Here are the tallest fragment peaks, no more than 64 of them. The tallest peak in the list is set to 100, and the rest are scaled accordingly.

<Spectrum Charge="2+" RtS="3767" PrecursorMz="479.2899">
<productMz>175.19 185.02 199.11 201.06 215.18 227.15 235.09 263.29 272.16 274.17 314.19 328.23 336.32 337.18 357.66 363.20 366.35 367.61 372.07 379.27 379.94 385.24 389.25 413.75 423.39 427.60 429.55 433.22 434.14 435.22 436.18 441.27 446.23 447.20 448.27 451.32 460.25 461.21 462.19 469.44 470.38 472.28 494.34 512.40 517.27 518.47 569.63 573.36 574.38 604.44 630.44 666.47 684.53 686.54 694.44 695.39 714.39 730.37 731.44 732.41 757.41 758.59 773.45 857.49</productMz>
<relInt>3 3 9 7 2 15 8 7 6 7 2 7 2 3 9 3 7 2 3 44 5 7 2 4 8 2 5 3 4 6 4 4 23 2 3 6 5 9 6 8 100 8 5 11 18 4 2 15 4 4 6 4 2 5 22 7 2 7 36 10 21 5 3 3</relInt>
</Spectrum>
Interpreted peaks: {"y1 +R": 175.19, "y2 +V": 274.17, "y3 +D": 389.25, "y4 +G": 446.23, "y5 +A": 517.27, "y6 +L": 630.44, "y7 +T": 731.44, "b2 +LL": 227.15, "b3 +T": 328.23, "b4 +L": 441.27, "b5 +A": 512.40, "b7 +GD": 684.53, "y7-NH3": 714.39, "b5-H2O": 494.34, "b7-H2O": 666.47, "a2": 199.11, "precursor-H2O^2+": 470.38, "y4 M+1": 447.20, "y5 M+1": 518.47, "y7 M+1": 732.41}
Sequence: LLTLAGDVR
How sure: high, 99%
Modified residues: none; Chemical formula: C42H76N12O13; Calculated monoisotopic mass: 956.5655 Da; Explained intensity: 48%; Bonds covered: 7 of 8; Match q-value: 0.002; Source protein: PorV/PorQ family protein (MXAN_1424, Q1DCE2); Position in protein: 193-201; Species: Myxococcus xanthus; Peptide ends: one end was not made by the enzyme; Residues the ladder does not order: none

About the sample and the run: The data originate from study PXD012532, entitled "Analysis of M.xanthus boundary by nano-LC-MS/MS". Biological source: Myxococcus xanthus DK 1622. Cleaved with trypsin. Recorded with CID fragmentation (instrument: LTQ Orbitrap Velos). Low-resolution MS/MS; allow 0.5 m/z on fragment masses.